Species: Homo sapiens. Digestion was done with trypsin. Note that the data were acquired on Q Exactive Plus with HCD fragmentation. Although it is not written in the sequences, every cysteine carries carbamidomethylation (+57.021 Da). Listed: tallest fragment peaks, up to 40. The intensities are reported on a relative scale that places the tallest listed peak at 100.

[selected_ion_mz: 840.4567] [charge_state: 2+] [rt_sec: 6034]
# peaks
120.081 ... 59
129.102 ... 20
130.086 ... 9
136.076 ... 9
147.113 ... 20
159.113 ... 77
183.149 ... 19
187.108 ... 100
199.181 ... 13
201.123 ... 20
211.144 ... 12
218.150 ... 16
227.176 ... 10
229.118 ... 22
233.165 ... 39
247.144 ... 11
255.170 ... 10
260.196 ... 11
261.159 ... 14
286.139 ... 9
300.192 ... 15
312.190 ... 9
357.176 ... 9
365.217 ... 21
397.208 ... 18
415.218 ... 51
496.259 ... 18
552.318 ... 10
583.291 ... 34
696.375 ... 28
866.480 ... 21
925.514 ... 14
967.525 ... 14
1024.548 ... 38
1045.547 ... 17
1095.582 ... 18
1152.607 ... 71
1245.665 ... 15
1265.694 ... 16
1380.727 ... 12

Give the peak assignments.
147.113	y1+
218.150	y2+
365.217	y3+
496.259	y4+
583.291	y5+
696.375	y6+
866.480	y8+
967.525	y9+
1024.548	y10+
1095.582	y11+
1152.607	y12+
1265.694	y13+
1380.727	y14+
187.108	b2+
300.192	b3+
415.218	b4+
129.102	y1-H2O+
130.086	y1-NH3+
201.123	y2-NH3+
397.208	b4-H2O+
159.113	a2+
199.181	int IL-CO
227.176	int IL
229.118	int LD
286.139	int DIG
357.176	int DIGA
120.081	F immonium

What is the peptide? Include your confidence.
- SVLDIGAGTGILSMFAK (prob. 0.99)

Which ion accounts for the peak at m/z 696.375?
m/z 696.375 is due to y6+, that is, the last 6 residues (LSMFAK), charge 1+.